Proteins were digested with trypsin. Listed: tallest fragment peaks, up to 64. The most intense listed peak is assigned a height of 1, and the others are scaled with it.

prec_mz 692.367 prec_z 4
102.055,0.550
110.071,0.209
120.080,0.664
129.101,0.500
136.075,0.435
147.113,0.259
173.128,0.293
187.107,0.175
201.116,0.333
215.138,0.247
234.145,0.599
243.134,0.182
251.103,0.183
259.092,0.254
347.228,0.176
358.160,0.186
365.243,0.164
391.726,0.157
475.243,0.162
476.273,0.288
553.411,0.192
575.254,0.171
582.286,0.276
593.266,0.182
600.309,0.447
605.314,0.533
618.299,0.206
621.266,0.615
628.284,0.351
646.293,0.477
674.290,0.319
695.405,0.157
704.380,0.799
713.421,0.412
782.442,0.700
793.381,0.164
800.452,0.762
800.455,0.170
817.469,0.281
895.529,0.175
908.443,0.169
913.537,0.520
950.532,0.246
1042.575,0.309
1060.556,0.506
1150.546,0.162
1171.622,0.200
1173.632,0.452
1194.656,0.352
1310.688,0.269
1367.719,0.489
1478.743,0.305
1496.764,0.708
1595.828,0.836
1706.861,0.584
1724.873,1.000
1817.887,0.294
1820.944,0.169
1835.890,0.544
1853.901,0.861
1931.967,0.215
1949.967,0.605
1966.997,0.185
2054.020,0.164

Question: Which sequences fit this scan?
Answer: KLQETLSLEEVEGHLNEIVEEISK (confidence 0.99)

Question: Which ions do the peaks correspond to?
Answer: y1 (147.113); y2 (234.145); y3 (347.228); y4 (476.273); y5 (605.314); y6 (704.380); y7 (817.469); y9 (1060.556); y10 (1173.632); y11 (1310.688); y12 (1367.719); y13 (1496.764); y14 (1595.828); y15 (1724.873); y16 (1853.901); y17 (1966.997); y18 (2054.020); b6 (713.421); b7 (800.452); b8 (913.537); b9 (1042.575); b10 (1171.622); b16 (1820.944); b17 (1949.967); y1-18 (129.101); y13-18 (1478.743); y15-18 (1706.861); y16-18 (1835.890); b6-18 (695.405); b7-18 (782.442); b7-18^2+ (391.726); b8-18 (895.529); b17-18 (1931.967); TL internal (215.138); LE internal (243.134); EE internal (259.092); EEV internal (358.160); immonium E (102.055); immonium H (110.071)

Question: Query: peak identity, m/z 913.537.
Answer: m/z 913.537 is due to b8, that is, the first 8 residues (KLQETLSL), charge 1+.